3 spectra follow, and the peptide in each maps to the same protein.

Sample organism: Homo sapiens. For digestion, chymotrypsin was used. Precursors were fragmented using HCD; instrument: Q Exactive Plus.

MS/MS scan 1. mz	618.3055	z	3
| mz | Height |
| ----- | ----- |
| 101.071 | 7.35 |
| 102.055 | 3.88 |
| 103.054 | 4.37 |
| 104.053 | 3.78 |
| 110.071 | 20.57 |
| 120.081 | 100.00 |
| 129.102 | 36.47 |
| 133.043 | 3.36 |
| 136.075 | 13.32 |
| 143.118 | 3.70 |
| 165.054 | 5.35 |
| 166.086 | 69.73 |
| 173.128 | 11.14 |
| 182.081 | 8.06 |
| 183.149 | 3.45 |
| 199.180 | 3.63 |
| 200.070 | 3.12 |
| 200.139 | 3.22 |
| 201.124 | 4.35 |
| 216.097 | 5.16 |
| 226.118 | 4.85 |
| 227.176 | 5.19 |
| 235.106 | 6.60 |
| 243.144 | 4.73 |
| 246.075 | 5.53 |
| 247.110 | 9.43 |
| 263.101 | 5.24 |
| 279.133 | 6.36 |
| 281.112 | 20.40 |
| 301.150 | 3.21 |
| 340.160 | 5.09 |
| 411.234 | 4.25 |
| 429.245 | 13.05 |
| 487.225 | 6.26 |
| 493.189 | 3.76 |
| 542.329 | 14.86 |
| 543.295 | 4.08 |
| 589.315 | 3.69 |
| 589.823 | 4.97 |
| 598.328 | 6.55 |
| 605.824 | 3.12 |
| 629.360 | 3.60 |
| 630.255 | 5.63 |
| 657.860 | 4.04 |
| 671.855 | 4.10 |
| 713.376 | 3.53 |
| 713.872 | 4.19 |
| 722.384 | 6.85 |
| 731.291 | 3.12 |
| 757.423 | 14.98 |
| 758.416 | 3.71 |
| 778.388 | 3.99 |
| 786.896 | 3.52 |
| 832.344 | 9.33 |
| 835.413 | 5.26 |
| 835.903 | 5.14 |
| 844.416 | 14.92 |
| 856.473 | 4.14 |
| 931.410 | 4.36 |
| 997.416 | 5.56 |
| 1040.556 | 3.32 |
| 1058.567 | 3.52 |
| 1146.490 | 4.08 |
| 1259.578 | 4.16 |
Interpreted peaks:
166.086,y1
281.112,y2
997.416,y8
243.144,b2
429.245,b4
542.329,b5
629.360,b6
757.423,b7
856.473,b8
1058.567,b10
598.328,b11(2+)
671.855,b12(2+)
722.384,b13(2+)
786.896,b14(2+)
844.416,b15(2+)
263.101,y2-18
493.189,y4-18
226.118,b2-17
411.234,b4-18
1040.556,b10-18
589.315,b11-18(2+)
589.823,b11-17(2+)
713.376,b13-18(2+)
713.872,b13-17(2+)
778.388,b14-17(2+)
835.413,b15-18(2+)
835.903,b15-17(2+)
173.128,internal-IS-28
201.124,internal-IS
216.097,internal-SQ
301.150,internal-NSV
340.160,internal-TTH
487.225,internal-TTHF
101.071,imm(Q)
102.055,imm(E)
110.071,imm(H)
120.081,imm(F)
Assignment: KNSVISQVTTHFTEDF, confident

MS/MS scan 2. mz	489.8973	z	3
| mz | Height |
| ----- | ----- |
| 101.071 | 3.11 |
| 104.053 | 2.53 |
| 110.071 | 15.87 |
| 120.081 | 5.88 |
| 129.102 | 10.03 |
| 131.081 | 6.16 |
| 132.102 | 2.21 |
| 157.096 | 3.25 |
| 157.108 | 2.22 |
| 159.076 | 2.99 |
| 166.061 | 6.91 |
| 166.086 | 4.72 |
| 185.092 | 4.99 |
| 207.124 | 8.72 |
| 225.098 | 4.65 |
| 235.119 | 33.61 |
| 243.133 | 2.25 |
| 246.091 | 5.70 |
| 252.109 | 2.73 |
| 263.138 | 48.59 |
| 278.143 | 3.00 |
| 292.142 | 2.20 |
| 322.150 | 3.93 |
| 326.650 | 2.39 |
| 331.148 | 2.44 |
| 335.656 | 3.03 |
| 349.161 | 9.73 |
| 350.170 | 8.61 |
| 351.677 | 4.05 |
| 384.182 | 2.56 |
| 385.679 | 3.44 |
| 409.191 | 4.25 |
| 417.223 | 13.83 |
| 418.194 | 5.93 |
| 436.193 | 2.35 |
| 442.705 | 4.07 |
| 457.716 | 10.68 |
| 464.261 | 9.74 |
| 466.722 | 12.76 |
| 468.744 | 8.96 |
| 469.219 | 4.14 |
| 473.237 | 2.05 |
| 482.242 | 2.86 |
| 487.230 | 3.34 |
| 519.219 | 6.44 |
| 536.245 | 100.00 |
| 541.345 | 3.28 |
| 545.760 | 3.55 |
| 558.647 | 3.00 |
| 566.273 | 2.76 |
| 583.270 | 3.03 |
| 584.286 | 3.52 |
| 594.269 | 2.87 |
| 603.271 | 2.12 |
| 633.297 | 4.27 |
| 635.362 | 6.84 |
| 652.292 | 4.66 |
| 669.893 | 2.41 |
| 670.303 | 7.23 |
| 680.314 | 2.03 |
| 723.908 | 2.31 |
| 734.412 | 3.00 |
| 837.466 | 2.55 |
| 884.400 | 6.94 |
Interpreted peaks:
166.086,y1
263.138,y2
350.170,y3
487.230,y4
584.286,y5
418.194,y7(2+)
466.722,y8(2+)
536.245,b4
633.297,b5
385.679,b6(2+)
884.400,b7
442.705,b7(2+)
603.271,b10(2+)
469.219,y4-18
566.273,y5-18
680.314,y6-18
409.191,y7-18(2+)
457.716,y8-18(2+)
519.219,b4-17
594.269,b10-18(2+)
157.096,internal-SP-28
185.092,internal-SP
207.124,internal-PH-28
225.098,internal-HS
235.119,internal-PH
252.109,internal-HN
322.150,internal-PHS
349.161,internal-PHN
436.193,internal-NPHS
583.270,internal-PHNPH
670.303,internal-PHNPHS
110.071,imm(H)
120.081,imm(F)
Assignment: RYTDPHNPHSPF, confident

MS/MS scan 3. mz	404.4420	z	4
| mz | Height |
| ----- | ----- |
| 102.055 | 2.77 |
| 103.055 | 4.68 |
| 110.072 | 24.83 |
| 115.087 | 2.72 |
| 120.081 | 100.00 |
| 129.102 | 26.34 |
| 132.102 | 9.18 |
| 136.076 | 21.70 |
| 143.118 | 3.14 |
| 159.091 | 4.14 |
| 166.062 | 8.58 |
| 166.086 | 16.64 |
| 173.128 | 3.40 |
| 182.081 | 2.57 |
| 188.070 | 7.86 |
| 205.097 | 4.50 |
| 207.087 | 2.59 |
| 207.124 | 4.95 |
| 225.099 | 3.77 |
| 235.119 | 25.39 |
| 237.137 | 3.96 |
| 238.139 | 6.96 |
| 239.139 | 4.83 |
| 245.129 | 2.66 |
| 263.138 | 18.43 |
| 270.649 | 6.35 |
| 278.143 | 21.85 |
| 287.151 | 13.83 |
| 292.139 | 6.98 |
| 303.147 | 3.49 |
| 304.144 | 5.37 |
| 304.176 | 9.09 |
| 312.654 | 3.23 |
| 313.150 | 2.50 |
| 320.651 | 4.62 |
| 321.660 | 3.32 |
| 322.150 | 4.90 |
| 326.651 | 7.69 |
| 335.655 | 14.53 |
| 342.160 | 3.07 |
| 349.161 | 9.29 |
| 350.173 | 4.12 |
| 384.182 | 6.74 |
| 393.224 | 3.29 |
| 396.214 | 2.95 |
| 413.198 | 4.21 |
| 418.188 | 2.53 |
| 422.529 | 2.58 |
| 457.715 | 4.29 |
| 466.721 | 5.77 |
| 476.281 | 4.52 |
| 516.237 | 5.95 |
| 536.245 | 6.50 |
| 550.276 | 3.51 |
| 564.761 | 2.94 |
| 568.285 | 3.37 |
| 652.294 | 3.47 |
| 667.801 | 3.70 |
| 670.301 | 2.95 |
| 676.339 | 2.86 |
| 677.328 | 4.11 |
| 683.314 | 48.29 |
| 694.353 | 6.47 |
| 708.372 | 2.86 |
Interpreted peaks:
166.086,y1
263.138,y2
350.173,y3
466.721,y8(2+)
304.176,b2
568.285,b4
683.314,b5
342.160,b5(2+)
516.237,b8(2+)
564.761,b9(2+)
422.529,b10(3+)
245.129,y2-18
457.715,y8-18(2+)
287.151,b2-17
550.276,b4-18
667.801,b11-18(2+)
207.087,internal-HS-18
207.124,internal-PH-28
225.099,internal-HS
235.119,internal-PH
322.150,internal-PHS
349.161,internal-PHN
536.245,internal-RYTD
670.301,internal-PHNPHS
110.072,imm(H)
120.081,imm(F)
136.076,imm(Y)
Assignment: FRYTDPHNPHSPF, confident

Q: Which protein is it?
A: Leucine--tRNA ligase, mitochondrial (LARS2, Q15031).

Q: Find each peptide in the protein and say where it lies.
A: FRYTDPHNPHSPF (531-543), RYTDPHNPHSPF (532-543), KNSVISQVTTHFTEDF (732-747).

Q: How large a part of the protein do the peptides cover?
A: They account for 29 of the protein's 903 residues (3%).